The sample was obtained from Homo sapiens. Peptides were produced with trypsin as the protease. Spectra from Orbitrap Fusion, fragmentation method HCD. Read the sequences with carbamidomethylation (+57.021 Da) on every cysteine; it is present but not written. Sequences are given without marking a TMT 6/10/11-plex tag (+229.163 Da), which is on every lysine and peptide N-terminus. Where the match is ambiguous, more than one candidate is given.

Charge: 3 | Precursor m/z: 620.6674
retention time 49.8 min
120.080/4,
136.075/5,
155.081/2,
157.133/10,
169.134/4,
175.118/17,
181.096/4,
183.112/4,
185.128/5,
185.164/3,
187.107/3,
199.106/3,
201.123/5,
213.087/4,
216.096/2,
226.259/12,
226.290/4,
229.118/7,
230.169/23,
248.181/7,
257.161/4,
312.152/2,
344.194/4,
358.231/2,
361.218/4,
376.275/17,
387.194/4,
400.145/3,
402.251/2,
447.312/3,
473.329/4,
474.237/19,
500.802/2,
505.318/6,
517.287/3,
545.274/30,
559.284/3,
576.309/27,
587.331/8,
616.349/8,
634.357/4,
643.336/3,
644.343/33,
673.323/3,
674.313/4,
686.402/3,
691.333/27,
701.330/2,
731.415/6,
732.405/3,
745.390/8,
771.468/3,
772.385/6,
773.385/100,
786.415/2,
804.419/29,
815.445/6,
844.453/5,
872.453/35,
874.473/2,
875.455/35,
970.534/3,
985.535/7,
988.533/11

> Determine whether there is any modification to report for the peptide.
Nope.

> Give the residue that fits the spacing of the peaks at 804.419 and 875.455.
The gap comes to 71.036. The residue that fits is alanine (A), residue mass 71.037.

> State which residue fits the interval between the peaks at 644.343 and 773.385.
The peaks are 129.042 apart, matching glutamate (E) with residue mass 129.043.

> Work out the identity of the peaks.
157.133: internal LA-CO
175.118: y1
185.128: internal LA
187.107: internal SV
201.123: internal VE-CO
216.096: internal NT
229.118: internal VE
230.169: intact tag
257.161: y2-NH3
344.194: y3-NH3
361.218: y3
474.237: b2
545.274: b3
559.284: y5-NH3
576.309: y5
616.349: a4
644.343: b4
673.323: y6-H2O
674.313: y6-NH3
691.333: y6
745.390: a5
773.385: b5
786.415: y7-H2O
804.419: y7
844.453: a6
872.453: b6
875.455: y8
970.534: y9-H2O
985.535: b7
988.533: y9

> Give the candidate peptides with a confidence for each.
EDAVEVLAIDNTSVR
Confidence in the match: 0.99

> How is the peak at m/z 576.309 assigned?
Ion y5 is the peak at m/z 576.309: the last 5 residues (NTSVR), charge 1+.

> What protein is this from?
Methylmalonyl-CoA mutase, mitochondrial (MMUT, P22033), residues 497 to 511.

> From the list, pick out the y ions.
y1, y3, y5, y6, y7, y8 and y9.